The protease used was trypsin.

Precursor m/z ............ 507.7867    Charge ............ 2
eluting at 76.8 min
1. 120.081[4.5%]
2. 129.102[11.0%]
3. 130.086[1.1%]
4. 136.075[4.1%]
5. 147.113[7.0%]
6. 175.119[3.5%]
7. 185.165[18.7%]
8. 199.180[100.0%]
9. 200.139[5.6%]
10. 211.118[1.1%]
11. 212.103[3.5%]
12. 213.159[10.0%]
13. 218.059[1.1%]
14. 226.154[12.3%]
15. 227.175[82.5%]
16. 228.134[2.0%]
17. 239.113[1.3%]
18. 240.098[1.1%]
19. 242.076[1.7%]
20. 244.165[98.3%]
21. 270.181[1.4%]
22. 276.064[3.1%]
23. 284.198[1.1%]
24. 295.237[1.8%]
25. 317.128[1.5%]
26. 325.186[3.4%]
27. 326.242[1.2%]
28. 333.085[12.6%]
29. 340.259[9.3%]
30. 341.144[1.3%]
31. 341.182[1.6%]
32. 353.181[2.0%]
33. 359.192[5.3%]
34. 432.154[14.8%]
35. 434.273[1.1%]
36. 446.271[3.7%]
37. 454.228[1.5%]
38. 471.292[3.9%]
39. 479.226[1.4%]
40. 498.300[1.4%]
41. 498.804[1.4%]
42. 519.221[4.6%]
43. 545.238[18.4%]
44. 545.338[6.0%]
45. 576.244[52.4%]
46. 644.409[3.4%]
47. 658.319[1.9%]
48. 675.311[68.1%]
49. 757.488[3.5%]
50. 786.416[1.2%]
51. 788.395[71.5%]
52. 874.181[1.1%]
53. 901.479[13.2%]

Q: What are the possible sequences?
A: ILIVGC[+57.0215]DPK [0.99]

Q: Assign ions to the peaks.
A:
129.102 → y1-H2O
130.086 → y1-NH3
147.113 → y1
185.165 → internal IV-CO
199.180 → a2
213.159 → internal IV
218.059 → internal GC[+57.0215]
226.154 → y2-H2O
227.175 → b2
244.165 → y2
270.181 → internal IVG
276.064 → internal C[+57.0215]D
317.128 → internal VGC[+57.0215]
326.242 → internal LIV
333.085 → internal GC[+57.0215]D
340.259 → b3
341.182 → y3-H2O
359.192 → y3
432.154 → internal VGC[+57.0215]D
519.221 → y4
576.244 → y5
675.311 → y6
788.395 → y7
901.479 → y8